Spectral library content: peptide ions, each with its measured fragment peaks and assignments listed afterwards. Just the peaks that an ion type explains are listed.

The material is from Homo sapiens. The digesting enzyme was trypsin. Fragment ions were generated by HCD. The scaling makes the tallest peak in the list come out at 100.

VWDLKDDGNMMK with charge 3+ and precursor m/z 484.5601
129.102 100 y1-H2O
130.086 25 y1-NH3
147.113 38 y1
159.092 35 imm. W
258.160 40 a2
278.153 20 y2
286.155 14 b2
461.194 9 y8-NH3^2
469.707 37 y8^2
496.251 20 b4-H2O
526.248 43 y9^2
580.256 25 y5
583.762 58 y10^2
668.290 17 y11-NH3^2
676.801 61 y11^2
695.284 21 y6
810.312 88 y7
938.404 32 y8
1051.491 15 y9
Reliability: confident

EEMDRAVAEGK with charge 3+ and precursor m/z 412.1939
129.102 45 y1-H2O
130.086 8 y1-NH3
147.112 18 y1
186.123 27 y2-H2O
187.107 4 y2-NH3
201.087 4 internal-AE
204.134 100 y2
231.096 3 a2
241.080 17 b2-H2O
259.093 4 b2
272.135 6 internal-DR
315.165 20 y3-H2O
333.176 7 y3
365.713 25 y7^2
403.172 5 internal-MDR
404.213 53 y4
423.225 38 y8^2
488.746 43 y9^2
643.245 39 b5-H2O
714.285 32 b6-H2O
Reliability: confident

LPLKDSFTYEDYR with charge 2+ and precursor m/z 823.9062
136.076 3 imm. Y
175.119 7 y1
183.149 32 a2
211.144 46 b2
242.187 3 internal-LK
324.229 9 b3
338.182 100 y2
339.239 12 internal-PLK
452.324 7 b4
453.210 8 y3
454.268 9 internal-PLKD
549.342 3 b5-H2O
567.354 8 b5
582.256 4 y4
654.385 2 b6
662.292 18 y10^2
688.371 2 internal-PLKDSF
718.843 3 y11^2
745.316 9 y5
767.363 34 y12^2
814.907 7 precursor-H2O^2
815.401 8 precursor-NH3^2
846.357 18 y6
993.433 8 y7
1080.466 39 y8
1195.488 48 y9
1309.628 13 b11
1323.582 25 y10
1419.654 3 y11-NH3
1436.668 18 y11
Reliability: confident

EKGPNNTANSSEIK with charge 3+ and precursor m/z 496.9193
129.103 23 y1-H2O
130.087 7 y1-NH3
147.114 13 y1
155.083 5 internal-GP
202.084 5 internal-NS
240.136 17 b2-H2O
260.199 19 y2
269.126 6 internal-GPN
297.159 5 b3-H2O
304.115 5 internal-SSE
311.653 5 b6-H2O^2
362.177 20 b7-H2O^2
366.181 5 y7-NH3^2
371.231 5 y3-H2O
374.694 5 y7^2
383.171 4 internal-GPNN
389.243 6 y3
418.159 12 internal-NSSE
476.275 14 y4
508.257 11 b5-H2O
563.308 31 y5
622.299 12 b6-H2O
640.309 7 b6
659.345 6 y6-H2O
660.324 18 y6-NH3
677.352 100 y6
723.341 6 b7-H2O
731.361 8 y7-NH3
748.390 52 y7
849.438 8 y8
Reliability: confident